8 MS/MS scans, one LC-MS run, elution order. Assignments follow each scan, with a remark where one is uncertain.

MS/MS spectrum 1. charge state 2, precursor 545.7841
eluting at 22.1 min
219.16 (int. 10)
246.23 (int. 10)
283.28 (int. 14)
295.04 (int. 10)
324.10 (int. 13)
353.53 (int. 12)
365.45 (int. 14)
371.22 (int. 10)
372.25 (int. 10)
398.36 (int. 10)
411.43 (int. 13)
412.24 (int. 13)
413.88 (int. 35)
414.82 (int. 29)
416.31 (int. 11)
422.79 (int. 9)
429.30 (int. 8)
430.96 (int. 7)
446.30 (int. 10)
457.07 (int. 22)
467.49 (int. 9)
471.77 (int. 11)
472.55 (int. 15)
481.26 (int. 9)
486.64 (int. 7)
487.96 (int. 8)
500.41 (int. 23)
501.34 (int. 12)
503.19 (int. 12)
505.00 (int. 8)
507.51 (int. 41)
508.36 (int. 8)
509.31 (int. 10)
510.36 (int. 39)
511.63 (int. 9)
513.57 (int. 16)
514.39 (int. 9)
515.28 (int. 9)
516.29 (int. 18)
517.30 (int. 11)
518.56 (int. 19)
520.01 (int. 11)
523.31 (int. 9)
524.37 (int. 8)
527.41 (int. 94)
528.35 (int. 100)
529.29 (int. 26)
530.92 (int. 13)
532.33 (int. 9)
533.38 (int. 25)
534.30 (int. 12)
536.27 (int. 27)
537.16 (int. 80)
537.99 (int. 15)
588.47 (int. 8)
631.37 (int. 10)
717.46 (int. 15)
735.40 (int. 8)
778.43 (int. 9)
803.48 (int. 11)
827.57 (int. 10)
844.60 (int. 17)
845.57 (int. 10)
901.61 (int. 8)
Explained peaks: none made
Candidate sequences: unassigned

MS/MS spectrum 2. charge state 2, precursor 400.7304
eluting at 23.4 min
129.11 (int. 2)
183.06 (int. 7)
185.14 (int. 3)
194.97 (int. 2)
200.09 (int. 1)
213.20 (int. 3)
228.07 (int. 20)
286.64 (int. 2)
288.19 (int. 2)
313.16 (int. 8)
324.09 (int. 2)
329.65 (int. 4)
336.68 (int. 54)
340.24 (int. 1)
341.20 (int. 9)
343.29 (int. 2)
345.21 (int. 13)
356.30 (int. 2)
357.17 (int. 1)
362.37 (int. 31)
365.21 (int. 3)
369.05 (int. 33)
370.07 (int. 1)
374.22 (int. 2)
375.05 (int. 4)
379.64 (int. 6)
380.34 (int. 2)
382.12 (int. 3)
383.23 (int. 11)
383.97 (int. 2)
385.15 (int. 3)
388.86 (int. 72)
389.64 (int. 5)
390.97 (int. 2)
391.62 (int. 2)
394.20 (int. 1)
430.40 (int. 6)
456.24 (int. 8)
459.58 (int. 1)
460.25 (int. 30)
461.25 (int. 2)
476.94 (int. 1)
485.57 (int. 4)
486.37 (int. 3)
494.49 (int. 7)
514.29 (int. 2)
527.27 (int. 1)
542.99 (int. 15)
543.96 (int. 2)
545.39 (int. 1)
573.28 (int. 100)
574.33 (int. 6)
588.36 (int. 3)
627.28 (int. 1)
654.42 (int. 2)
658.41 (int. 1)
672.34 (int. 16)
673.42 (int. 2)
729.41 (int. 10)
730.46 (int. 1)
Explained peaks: none made
Candidate sequences: none found

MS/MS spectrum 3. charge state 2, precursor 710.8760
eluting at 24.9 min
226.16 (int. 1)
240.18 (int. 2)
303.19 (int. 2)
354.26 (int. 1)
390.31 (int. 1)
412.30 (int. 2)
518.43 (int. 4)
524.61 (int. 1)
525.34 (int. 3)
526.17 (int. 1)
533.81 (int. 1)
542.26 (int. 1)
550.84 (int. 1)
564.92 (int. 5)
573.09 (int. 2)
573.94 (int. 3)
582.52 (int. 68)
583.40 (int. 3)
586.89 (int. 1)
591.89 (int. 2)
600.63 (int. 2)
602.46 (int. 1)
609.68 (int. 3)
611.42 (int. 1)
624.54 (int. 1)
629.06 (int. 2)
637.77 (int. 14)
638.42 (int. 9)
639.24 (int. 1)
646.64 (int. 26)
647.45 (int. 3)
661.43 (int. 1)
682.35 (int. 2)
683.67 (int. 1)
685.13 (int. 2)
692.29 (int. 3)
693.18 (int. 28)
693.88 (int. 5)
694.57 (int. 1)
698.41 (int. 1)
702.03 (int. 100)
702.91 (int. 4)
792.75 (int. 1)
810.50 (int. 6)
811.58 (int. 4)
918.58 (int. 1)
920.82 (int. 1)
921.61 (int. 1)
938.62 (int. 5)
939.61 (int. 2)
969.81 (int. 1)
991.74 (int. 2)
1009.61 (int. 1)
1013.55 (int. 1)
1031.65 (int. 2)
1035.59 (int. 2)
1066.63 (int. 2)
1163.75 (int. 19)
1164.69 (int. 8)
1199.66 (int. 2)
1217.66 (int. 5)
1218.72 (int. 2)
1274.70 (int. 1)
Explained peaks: none made
Candidate sequences: no reliable match

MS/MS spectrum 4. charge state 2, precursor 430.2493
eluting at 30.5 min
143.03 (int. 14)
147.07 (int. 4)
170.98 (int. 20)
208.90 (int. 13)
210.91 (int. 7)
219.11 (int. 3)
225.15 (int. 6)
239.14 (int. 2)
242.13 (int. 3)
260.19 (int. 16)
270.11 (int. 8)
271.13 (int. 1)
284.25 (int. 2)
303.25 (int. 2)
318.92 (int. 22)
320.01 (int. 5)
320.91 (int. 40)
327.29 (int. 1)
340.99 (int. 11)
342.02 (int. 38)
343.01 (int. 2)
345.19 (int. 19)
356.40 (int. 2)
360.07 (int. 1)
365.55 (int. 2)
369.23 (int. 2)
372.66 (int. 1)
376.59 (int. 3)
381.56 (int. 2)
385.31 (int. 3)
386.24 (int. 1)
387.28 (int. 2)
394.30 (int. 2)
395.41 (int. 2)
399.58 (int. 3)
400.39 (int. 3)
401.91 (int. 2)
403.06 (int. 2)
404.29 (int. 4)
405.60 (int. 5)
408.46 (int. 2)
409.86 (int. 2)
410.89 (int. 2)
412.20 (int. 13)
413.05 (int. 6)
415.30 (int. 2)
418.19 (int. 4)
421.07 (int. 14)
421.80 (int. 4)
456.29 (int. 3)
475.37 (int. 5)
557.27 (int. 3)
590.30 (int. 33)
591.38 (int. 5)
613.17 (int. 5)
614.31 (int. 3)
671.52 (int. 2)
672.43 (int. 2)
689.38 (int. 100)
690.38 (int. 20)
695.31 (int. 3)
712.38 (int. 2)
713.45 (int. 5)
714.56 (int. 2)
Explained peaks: y1 = 147.07, y4 = 404.29, y5 = 475.37, y6 = 590.30, y7 = 689.38, y7 2+ = 345.19, b2 = 170.98, b3 = 270.11, b4 = 385.31, b5 = 456.29, b6 = 557.27, b8 = 713.45, b8-H2O = 695.31, a2 = 143.03, a3 = 242.13, precursor-H2O 2+ = 421.07, y6 M+1 = 591.38, y7 M+1 = 690.38, b8 M+1 = 714.56
Candidate sequences:
- GIVDATGVK - 99%

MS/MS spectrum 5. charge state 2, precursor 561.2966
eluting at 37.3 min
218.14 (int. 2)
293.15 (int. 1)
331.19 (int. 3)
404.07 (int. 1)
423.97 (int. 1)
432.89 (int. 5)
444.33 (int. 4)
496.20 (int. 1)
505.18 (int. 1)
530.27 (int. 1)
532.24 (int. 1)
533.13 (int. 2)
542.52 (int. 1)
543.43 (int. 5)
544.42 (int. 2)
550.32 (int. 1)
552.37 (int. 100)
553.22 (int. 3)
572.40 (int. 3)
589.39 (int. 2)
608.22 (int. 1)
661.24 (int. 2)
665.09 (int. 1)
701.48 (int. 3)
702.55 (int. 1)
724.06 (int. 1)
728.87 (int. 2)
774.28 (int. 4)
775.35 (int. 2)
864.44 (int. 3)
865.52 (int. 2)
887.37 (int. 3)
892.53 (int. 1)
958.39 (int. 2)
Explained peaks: y3 = 331.19, y4 = 444.33, y5 = 572.40, y6 = 701.48, y7 = 864.44, y7 2+ = 432.89, b6-NH3 = 774.28, b7-NH3 = 887.37, precursor-H2O 2+ = 552.37, y6 M+1 = 702.55, b6-NH3 M+1 = 775.35, y7 M+1 = 865.52
Candidate sequences:
- QEYEQLIAK - 98%

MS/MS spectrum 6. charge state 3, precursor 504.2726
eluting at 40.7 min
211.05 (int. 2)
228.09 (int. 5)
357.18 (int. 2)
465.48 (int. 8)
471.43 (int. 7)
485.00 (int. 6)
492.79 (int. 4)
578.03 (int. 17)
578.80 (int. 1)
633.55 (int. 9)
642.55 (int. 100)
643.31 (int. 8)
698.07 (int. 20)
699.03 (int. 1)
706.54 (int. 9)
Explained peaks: y8 2+ = 485.00, y10 2+ = 578.03, y11 2+ = 642.55, y12 2+ = 706.54, y12 3+ = 471.43, b2 = 228.09, b3 = 357.18, y11-H2O 2+ = 633.55, b2-NH3 = 211.05
Candidate sequences:
- VQEGEPLENALRR - 90%

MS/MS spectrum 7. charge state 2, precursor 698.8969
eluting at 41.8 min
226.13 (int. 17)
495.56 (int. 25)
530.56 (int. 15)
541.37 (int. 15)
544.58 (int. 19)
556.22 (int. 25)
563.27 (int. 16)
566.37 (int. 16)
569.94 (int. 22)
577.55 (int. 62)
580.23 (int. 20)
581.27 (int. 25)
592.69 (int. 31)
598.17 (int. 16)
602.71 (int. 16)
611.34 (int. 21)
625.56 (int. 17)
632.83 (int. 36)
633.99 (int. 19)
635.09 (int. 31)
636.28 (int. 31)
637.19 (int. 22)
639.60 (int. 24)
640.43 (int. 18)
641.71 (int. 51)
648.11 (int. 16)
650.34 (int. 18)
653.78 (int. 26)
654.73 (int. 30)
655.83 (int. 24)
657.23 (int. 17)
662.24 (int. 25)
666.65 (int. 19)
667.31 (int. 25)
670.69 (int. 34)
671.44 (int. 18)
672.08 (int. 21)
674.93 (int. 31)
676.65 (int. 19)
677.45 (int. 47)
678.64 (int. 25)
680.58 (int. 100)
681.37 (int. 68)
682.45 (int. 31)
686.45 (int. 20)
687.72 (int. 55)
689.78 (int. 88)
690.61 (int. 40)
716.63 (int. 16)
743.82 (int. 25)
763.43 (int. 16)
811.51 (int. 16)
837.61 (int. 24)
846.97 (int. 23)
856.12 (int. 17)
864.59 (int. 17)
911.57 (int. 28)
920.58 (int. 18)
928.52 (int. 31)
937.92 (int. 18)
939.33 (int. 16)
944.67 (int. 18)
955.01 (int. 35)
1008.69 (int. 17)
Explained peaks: none made
Candidate sequences: unassigned

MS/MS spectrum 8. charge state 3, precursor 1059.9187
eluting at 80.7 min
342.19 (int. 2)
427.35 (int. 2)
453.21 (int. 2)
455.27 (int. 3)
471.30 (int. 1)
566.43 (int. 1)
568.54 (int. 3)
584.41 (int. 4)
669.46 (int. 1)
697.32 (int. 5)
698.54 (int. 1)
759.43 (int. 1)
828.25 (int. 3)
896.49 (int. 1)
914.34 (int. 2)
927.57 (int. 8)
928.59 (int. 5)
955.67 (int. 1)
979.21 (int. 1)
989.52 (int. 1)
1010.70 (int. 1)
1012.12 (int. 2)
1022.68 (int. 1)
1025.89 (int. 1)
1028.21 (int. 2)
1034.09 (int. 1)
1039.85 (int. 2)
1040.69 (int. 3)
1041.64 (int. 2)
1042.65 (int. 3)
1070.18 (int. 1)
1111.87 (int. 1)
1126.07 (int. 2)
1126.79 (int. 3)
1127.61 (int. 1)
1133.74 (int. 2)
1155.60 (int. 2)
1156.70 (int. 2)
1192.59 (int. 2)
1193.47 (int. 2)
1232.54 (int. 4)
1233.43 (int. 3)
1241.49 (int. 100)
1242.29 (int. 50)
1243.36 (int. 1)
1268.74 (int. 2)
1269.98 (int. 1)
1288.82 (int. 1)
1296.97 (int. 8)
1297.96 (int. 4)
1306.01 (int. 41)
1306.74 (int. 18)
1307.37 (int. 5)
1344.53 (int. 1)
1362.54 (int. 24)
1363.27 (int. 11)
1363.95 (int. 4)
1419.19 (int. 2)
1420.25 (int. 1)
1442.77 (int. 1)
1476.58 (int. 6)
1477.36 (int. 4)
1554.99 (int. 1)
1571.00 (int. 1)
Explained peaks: y9 = 927.57, y10 = 1040.69, y11 = 1155.60, y22 2+ = 1192.59, y23 2+ = 1241.49, y24 2+ = 1306.01, y25 2+ = 1362.54, y26 2+ = 1419.19, y27 2+ = 1476.58, b4 = 455.27, b5 = 568.54, b6 = 697.32, b20 2+ = 1126.07, y24-H2O 2+ = 1296.97, y9 M+1 = 928.59, y10 M+1 = 1041.64, y11 M+1 = 1156.70
Candidate sequences:
- LIDILEPTQQTVDALMKLDLPAGVDVEIK - 90%

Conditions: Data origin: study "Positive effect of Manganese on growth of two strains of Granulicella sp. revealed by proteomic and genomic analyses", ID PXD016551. The biological material was derived from Granulicella sp. The study tests how manganese, the trace element that best enhanced growth, changes the cytosolic proteome of two Acidobacteria strains (Granulicella sp. 5B5 and WH15) isolated from decaying wood. Cultures grown in PSYL5 medium with MnCl2 or without trace elements were harvested at day 4 in triplicate, and protein lanes were cut into gel slices for LC-MS/MS. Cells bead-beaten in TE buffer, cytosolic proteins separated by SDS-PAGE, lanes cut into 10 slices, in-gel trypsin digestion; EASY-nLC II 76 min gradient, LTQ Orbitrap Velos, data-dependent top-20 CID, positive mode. The sample: strain: 5B5; genome: CP046444; material: cells (cytosolic protein extract); time: day 4 of growth; medium: PSYL5 medium. The proteins were cleaved with trypsin. The mass spectrometer used was LTQ Orbitrap Velos, with CID as the fragmentation method. The fragment scans are low resolution (about ±0.5 m/z).